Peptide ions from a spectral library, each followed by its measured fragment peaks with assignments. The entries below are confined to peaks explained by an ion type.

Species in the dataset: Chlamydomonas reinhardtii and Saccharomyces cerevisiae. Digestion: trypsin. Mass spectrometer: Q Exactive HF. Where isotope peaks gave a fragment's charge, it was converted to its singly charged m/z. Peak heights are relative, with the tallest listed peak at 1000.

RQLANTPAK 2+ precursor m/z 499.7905
[70.066,218] immonium P
[74.061,45] immonium T
[84.081,125] immonium K-NH3
[86.097,29] immonium L/I
[112.087,25] immonium R-NH3
[129.102,238] y1-H2O
[130.086,144] y1-NH3
[141.102,28] internal PA-CO
[147.113,286] y1
[169.097,64] internal PA
[218.150,66] y2
[315.203,278] y3
[333.688,40] b6-H2O 2+
[398.248,21] b3
[416.249,23] y4
[469.288,51] b4
[490.784,50] parent-H2O 2+
[583.331,134] b5
[656.383,166] a6
[666.365,88] b6-H2O
[684.378,378] b6
[824.471,107] a8
[852.465,119] b8
[998.575,1000] parent
Confidence in the match: very high